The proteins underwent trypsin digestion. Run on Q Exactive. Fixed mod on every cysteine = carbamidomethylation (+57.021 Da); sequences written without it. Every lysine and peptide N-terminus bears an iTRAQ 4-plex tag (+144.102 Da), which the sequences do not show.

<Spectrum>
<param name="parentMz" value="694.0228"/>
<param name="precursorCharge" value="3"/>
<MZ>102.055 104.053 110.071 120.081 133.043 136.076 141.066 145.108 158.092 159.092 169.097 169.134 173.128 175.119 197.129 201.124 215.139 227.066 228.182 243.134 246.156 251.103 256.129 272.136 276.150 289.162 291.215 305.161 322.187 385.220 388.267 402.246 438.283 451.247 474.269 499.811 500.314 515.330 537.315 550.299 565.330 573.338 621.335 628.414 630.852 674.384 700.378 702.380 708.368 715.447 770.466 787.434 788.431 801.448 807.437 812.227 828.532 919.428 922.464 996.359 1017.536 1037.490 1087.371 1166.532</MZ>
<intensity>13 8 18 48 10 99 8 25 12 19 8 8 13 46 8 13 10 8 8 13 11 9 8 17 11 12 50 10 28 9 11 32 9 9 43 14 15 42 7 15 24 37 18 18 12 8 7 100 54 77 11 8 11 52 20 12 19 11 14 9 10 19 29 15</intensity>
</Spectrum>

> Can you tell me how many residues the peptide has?
17 residues.

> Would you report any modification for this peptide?
None to report.

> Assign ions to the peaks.
175.119  y1 +R
322.187  y2 +F
550.299  y4 +VE
621.335  y5 +A
708.368  y6 +S
807.437  y7 +V
922.464  y8 +D
1037.490  y9 +D
1166.532  y10 +E
474.269  b3 +SLE
573.338  b4 +V
702.380  b5 +E
801.448  b6 +V
158.092  y1-NH3
305.161  y2-NH3
674.384  a5
102.055  imm. E
120.081  imm. F
145.108  cleaved tag

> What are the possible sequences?
SLEVEVLEDDVSAVEFR
Estimated confidence: very strong, 99%